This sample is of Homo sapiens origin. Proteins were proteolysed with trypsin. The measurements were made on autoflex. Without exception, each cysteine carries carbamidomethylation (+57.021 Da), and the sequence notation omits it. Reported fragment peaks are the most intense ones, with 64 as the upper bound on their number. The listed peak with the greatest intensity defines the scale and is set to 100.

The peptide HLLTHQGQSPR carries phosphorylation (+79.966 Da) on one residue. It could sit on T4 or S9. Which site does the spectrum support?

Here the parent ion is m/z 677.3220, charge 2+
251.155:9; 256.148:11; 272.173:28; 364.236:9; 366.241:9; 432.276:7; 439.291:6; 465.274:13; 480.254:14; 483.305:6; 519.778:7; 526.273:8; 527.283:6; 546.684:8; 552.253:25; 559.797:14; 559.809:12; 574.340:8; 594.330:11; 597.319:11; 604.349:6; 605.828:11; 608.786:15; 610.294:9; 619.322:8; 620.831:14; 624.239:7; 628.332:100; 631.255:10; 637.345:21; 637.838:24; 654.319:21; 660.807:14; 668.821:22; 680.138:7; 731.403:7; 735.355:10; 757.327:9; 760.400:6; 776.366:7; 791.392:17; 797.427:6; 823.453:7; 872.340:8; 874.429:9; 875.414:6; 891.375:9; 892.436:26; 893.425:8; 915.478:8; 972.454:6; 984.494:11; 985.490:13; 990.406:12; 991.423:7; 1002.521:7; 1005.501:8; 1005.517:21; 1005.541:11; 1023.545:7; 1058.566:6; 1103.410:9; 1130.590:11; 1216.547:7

The site of modification is S9; the peptide is HLLTHQGQS[+79.9663]PR. There is a fit between b4 at 465.274, y5 at 624.239 and b8 at 915.478 and S9, and none between b4 at 465.274, y5 at 624.239 and b8 at 915.478 and T4.

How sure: 0.99
Assignments:
272.17 → y2
364.24 → b3
465.27 → b4
480.25 → internal-LTHQ
526.27 → y5-H3PO4
552.25 → y9(2+)
559.81 → y10-H3PO4(2+)
608.79 → y10(2+)
624.24 → y5
628.33 → p-H3PO4(2+)
654.32 → y6-H3PO4
668.82 → p-NH3(2+)
791.39 → y7-H3PO4
872.34 → y7-NH3
892.44 → y8-H3PO4
915.48 → b8
984.49 → b9-H3PO4
985.49 → b9-H3PO4 13C
990.41 → y8
1005.52 → y9-H3PO4